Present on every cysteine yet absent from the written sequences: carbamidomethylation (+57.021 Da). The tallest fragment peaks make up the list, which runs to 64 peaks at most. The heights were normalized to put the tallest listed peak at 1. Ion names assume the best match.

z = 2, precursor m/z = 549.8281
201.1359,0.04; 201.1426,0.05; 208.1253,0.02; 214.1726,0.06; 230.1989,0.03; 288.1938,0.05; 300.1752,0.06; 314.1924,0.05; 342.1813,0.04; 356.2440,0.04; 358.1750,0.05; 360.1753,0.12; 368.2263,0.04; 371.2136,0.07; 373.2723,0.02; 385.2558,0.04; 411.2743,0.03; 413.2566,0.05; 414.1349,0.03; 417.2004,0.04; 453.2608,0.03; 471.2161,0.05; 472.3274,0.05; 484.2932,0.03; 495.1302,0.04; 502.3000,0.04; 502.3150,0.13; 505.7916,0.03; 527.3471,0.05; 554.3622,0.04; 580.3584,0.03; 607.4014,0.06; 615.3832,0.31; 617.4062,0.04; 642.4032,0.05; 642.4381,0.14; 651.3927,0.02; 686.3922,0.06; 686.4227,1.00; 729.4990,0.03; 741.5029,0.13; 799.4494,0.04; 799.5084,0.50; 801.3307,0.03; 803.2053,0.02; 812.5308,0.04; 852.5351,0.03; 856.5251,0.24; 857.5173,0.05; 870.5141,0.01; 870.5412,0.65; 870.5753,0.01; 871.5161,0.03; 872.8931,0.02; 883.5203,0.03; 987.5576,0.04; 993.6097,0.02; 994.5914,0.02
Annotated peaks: 502.3000 is y4+, 615.3832 is y5+, 686.4227 is y6+, 799.5084 is y7+, 870.5412 is y8+, 484.2932 is y4-H2O+, 852.5351 is y8-H2O+
Candidate sequences:
1. DIALALEVVR | 99%
PTMs: none
Monoisotopic mass: 1097.6445 Da
Precursor mass error: -2.6 ppm
Bonds covered: 5 of 9
Source protein: Testicular spindle-associated protein SHCBP1L (Shcbp1l, Q3TTP0)
Species: Mus musculus
Precursor neutral mass: 1097.642 Da

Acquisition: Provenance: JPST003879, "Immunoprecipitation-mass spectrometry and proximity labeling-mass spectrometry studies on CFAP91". Source organism: Mus musculus. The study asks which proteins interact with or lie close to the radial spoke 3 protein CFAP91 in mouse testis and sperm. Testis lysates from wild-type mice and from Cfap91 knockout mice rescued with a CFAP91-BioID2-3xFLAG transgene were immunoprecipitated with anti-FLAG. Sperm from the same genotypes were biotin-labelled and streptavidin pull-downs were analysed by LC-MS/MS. Proteins were subjected to digestion with trypsin.